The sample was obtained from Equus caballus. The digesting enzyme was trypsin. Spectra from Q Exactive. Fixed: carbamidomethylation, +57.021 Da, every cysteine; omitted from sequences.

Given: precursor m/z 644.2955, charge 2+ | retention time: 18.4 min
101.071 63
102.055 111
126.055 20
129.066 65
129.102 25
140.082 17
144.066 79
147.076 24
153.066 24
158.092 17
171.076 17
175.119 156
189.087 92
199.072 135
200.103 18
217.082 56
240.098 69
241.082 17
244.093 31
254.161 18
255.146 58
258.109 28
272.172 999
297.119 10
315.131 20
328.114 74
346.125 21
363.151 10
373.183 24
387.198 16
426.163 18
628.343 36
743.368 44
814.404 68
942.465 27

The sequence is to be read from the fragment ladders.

Converting the precursor at m/z 644.2955 (2+) to neutral mass gives 1286.576 Da.

With water plus a proton (19.018) as the starting point, the y ladder from the C-terminus reads:
y1 175.119: +156.101 = R
y2 272.172: +97.053 = P
y3 387.198: +115.026 = D
y5 628.343: +241.145 = a gap consistent with L/I + Q
y6 743.368: +115.025 = D
y7 814.404: +71.036 = A
y8 942.465: +128.061 = Q
The last y ion falls 345.12 short of MH+, which corresponds to a gap of unknown composition

b series, reading in from the N-terminus, initial value a proton (1.007):
b2 217.082: +216.075 = a gap consistent with D + T, or E + S
b3 346.125: +129.043 = E

That gives [216.075 Da]EQAD[241.145 Da]DPR; these steps do not settle the rest.

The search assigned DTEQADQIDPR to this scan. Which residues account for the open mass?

216.075 Da is DT, whose residues add up to 216.075.
241.145 Da is QI, whose residues add up to 241.143.
Total: 1286.574 Da calculated, 1286.576 Da from the precursor.

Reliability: confident
Fragment assignments:
272.172 y2
175.119 y1
199.072 b2-H2O
102.055 immonium E
189.087 a2
328.114 b3-H2O
240.098 internal EQ-H2O
814.404 y7
101.071 immonium Q
255.146 y2-NH3
217.082 b2
743.368 y6
628.343 y5
244.093 internal DQ
258.109 internal EQ
942.465 y8
346.125 b3
315.131 internal QAD
200.103 internal QA
254.161 y2-H2O
158.092 y1-NH3
387.198 y3